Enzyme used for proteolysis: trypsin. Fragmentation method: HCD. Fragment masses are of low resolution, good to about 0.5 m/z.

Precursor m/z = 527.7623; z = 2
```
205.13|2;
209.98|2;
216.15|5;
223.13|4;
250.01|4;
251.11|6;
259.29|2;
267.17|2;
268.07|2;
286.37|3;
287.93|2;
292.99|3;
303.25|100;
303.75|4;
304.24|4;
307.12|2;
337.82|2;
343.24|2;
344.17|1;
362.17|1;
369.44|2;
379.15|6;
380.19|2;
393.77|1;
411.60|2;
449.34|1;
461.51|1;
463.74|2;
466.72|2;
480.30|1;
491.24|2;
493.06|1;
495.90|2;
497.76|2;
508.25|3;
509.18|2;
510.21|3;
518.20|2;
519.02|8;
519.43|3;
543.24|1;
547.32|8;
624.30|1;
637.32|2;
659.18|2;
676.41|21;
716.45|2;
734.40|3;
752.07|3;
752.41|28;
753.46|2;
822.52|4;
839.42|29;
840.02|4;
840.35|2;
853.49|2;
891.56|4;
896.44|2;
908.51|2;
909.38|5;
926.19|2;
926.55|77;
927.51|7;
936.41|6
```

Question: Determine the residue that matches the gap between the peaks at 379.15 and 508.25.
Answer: The step is 129.10; glutamate (E) has residue mass 129.04 and matches it.

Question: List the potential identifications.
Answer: KSYEEDKR [very strong]

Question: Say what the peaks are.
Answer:
303.25 → y2
547.32 → y4
676.41 → y5
839.42 → y6
926.55 → y7
216.15 → b2
379.15 → b3
508.25 → b4
752.41 → b6
908.51 → y7-H2O
909.38 → y7-NH3
491.24 → b4-NH3
734.40 → b6-H2O
380.19 → b3 isotope
753.46 → b6 isotope
927.51 → y7 isotope

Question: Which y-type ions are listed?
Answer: y2, y4, y5, y6 and y7.

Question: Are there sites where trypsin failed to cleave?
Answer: 2 left uncut: after K1 and K7.

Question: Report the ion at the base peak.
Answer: m/z 303.25: y2, the last 2 residues (KR), charge 1+.

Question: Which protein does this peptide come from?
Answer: Helicase ARIP4 (RAD54L2, Q9Y4B4), residues 970 to 977.